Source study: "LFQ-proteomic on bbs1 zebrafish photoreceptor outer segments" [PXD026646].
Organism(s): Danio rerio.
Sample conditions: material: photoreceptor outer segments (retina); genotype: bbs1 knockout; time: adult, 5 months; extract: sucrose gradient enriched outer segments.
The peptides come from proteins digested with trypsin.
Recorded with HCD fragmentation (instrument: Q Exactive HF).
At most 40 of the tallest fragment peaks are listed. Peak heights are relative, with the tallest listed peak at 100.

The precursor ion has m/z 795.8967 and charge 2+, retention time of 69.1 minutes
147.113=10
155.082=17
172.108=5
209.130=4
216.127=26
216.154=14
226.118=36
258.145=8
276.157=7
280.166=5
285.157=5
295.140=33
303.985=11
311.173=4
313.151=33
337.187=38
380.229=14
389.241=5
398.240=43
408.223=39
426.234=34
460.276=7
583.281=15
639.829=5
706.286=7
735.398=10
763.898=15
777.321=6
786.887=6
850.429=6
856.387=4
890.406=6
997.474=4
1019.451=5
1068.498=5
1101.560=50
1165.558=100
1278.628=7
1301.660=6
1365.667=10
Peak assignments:
147.113: y1
155.082: b2
226.118: b3
258.145: y2-H2O
276.157: y2
285.157: a4
295.140: b4-H2O
313.151: b4
389.241: y3
398.240: a5
408.223: b5-H2O
426.234: b5
460.276: y4
583.281: y10^2
639.829: y11^2
706.286: internal PAM[Oxidation]DFQ
735.398: y6
763.898: parent-CH4SO^2
786.887: parent-H2O^2
850.429: y7
856.387: b9
997.474: y8
1068.498: y9
1101.560: y10-CH4SO
1165.558: y10
1278.628: y11
1365.667: y12
Shortlist:
- PGASLPAM[Oxidation]DFQALEK, 99%
Modified residues: oxidation on M8
Calculated mass: 1589.7759 Da
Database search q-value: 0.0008
Protein's organism: Danio rerio
Stretches of unproven order: P1-G2, F10-Q11